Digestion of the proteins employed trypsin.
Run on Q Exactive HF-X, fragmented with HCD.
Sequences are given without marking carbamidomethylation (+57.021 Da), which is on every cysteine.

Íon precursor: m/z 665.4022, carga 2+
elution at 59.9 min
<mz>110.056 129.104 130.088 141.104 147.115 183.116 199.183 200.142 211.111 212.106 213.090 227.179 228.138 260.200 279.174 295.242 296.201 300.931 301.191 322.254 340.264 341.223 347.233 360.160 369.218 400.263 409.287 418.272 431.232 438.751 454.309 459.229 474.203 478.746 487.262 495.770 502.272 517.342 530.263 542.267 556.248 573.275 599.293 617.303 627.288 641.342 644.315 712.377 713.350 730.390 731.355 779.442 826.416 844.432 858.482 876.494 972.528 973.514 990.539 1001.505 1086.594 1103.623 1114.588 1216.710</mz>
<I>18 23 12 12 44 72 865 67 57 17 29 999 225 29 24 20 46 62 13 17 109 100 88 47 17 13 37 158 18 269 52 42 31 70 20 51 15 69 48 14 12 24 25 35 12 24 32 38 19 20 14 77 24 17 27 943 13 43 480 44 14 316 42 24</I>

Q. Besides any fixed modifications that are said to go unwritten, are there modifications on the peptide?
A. The answer is no.

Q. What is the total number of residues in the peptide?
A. It contains 12 residues.

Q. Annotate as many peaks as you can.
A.
- 147.115: y1
- 260.200: y2
- 347.233: y3
- 418.272: y4
- 517.342: y5
- 779.442: y7
- 876.494: y8
- 438.751: y8^2
- 990.539: y9
- 495.770: y9^2
- 1103.623: y10
- 1216.710: y11
- 227.179: b2
- 340.264: b3
- 454.309: b4
- 129.104: y1-18
- 130.088: y1-17
- 400.263: y4-18
- 858.482: y8-18
- 972.528: y9-18
- 973.514: y9-17
- 487.262: y9-17^2
- 1086.594: y10-17
- 322.254: b3-18
- 199.183: a2
- 200.142: internal IN-28
- 212.106: internal NP
- 213.090: internal PD
- 228.138: internal IN
- 341.223: internal LIN
- 360.160: internal PDF
- 459.229: internal PDFV
- 474.203: internal NPDF
- 617.303: internal PDFVAS

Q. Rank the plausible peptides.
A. LLINPDFVASLK
Posterior probability: 99%

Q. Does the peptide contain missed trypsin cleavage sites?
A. No site was missed.